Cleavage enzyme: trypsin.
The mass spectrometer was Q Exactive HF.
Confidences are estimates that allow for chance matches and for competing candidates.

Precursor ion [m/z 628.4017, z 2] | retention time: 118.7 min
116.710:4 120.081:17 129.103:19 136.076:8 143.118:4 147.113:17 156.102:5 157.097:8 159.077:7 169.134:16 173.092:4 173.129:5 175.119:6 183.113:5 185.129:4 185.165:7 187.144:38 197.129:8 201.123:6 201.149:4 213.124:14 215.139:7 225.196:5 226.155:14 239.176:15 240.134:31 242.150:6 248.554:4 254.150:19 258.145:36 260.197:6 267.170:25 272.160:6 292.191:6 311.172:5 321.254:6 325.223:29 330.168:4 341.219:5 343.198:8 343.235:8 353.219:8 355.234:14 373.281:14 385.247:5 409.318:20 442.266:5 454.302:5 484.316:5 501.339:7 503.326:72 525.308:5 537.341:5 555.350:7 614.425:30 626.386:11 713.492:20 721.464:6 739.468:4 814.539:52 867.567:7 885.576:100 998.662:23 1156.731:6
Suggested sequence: VGTIATVLQLLK 99%
Modified residues: none; Elemental formula: C58H106N14O16; Mass error: -1.8 ppm; Share of listed intensity explained: 63%; Residues whose order the peaks leave open: none
Ions assigned:
129.103: a2
147.113: y1
157.097: b2
159.077: GT internal
173.092: AT internal
173.129: TV-CO internal
183.113: TV-H2O internal
185.129: IA internal
187.144: TI-CO internal
197.129: TI-H2O internal
201.123: TV internal
215.139: TI internal
240.134: b3-H2O
242.150: LQ internal
254.150: GTI-H2O internal
258.145: b3
260.197: y2
272.160: GTI internal
341.219: VLQ internal
343.198: GTIA internal
353.219: b4-H2O
355.234: LQL internal
373.281: y3
385.247: IATV internal
442.266: b5
454.302: VLQL internal
484.316: y4-NH3
501.339: y4
525.308: b6-H2O
614.425: y5
713.492: y6
814.539: y7
867.567: y8-H2O
885.576: y8
998.662: y9
1156.731: y11